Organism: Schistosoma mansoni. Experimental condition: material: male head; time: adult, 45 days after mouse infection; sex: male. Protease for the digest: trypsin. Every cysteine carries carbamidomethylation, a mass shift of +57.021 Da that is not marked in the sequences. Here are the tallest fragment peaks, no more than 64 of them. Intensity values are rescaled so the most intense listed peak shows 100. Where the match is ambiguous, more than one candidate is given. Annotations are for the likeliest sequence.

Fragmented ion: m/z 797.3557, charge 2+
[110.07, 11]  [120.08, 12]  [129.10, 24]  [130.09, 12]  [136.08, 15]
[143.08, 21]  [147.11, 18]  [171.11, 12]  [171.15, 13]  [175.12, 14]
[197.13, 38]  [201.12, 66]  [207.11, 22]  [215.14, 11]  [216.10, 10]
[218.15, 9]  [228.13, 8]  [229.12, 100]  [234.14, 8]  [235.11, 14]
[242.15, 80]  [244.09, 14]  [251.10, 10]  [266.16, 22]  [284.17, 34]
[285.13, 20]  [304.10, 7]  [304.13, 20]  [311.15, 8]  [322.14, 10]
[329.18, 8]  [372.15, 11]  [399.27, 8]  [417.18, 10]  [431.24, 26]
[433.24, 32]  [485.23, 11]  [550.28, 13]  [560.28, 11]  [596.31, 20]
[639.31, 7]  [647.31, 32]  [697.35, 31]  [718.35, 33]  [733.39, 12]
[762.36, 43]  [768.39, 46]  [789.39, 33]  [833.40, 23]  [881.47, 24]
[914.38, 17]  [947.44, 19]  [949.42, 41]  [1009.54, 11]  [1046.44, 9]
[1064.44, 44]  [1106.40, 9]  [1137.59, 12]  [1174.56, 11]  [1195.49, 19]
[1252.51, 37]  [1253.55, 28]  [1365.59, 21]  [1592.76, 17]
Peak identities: 147.11 (y1 +K), 284.17 (y2 +H), 431.24 (y3 +F), 560.28 (y4 +E), 647.31 (y5 +S), 718.35 (y6 +A), 789.39 (y7 +A), 949.42 (y8 +C), 1064.44 (y9 +D), 1195.49 (y10 +M), 1252.51 (y11 +G), 1365.59 (y12 +I), 229.12 (b2 +VE), 129.10 (y1-H2O), 130.09 (y1-NH3), 266.16 (y2-H2O), 1046.44 (y9-H2O), 201.12 (a2), 304.10 (int(GMD)), 417.18 (int(IGMD)), 120.08 (imm(F))
Possible peptides:
- VEIGMDCAASEFHK, firm
PTMs: only the fixed ones
Chemical formula: C67H104N18O23S2
Mass error: +0.3 ppm
Bonds covered: 12 of 13
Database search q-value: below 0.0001
Precursor neutral mass: 1592.697 Da
Residues whose order the peaks leave open: V1-E2